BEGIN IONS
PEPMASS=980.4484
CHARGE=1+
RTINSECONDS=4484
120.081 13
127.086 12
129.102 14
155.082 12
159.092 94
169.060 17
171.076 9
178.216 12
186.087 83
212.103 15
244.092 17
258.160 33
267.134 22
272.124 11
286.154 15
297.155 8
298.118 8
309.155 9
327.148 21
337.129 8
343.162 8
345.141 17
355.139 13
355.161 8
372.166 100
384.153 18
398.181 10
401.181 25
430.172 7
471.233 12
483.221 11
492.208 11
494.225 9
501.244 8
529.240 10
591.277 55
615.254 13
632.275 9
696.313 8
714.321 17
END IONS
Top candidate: GQWVDGATF [99%]
Modified residues: none
Molecular formula: C45H61N11O14
Precursor mass error: +1.2 ppm
Matched intensity: 69%
Species: Homo sapiens
Order taken from the database: G1-Q2, D5-A7, T8-F9
Interpreted peaks: 120.081 [immonium F], 159.092 [immonium W], 186.087 [b2], 244.092 [int(DGA)], 258.160 [int(WV-CO)], 267.134 [y2], 272.124 [int(VDG)], 286.154 [int(WV)], 343.162 [int(VDGA)], 345.141 [int(DGAT)], 372.166 [b3], 401.181 [int(WVD)], 471.233 [b4], 492.208 [y5-H2O], 529.240 [int(QWVD)], 591.277 [y6-H2O], 696.313 [b7-H2O], 714.321 [b7]

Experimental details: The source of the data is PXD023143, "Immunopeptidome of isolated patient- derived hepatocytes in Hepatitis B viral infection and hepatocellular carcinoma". The sample was prepared from Homo sapiens. Experimental condition: extract: HLA-I bound peptides (immunoprecipitation). No protease digestion was performed before the peptides were measured. MS2 spectra: HCD, acquired on Orbitrap Fusion Lumos.